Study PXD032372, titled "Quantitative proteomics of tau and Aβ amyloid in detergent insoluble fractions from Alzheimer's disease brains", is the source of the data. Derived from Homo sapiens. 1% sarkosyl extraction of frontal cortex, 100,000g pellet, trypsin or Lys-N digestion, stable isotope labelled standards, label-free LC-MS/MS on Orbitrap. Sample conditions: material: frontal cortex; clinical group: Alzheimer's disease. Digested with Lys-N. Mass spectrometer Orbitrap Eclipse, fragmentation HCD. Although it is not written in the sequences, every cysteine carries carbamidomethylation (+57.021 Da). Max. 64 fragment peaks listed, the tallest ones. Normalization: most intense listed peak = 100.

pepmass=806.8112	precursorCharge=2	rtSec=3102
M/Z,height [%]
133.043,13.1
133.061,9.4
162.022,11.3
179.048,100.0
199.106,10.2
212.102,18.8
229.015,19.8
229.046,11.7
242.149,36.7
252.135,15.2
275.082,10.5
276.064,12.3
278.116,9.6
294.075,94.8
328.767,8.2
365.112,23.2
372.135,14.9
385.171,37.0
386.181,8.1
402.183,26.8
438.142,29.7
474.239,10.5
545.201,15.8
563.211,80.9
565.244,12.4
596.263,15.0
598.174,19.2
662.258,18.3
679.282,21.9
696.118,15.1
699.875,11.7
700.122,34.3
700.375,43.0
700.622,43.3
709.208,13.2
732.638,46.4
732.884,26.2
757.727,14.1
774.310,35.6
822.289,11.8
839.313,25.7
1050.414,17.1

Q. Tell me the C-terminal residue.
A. Cysteine, C.

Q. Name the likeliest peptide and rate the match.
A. LQCYNCPNPTADC
Match confidence: 0.99

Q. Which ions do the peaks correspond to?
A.
133.043 Imm-C(cam)
179.048 y1
199.106 int PT
212.102 int PN
242.149 b2
275.082 int NC
276.064 y2-H2O
294.075 y2
365.112 y3
372.135 int NCP
385.171 int PTAD
402.183 b3
438.142 int CYN
545.201 y5-H2O
563.211 y5
565.244 b4
596.263 int PNPTAD
598.174 int CYNC
662.258 b5-NH3
679.282 b5
774.310 y7
822.289 b6-NH3
839.313 b6
1050.414 b8

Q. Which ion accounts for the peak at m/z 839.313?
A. The m/z 839.313 peak is b6, meaning the first 6 residues (LQCYNC), charge 1+.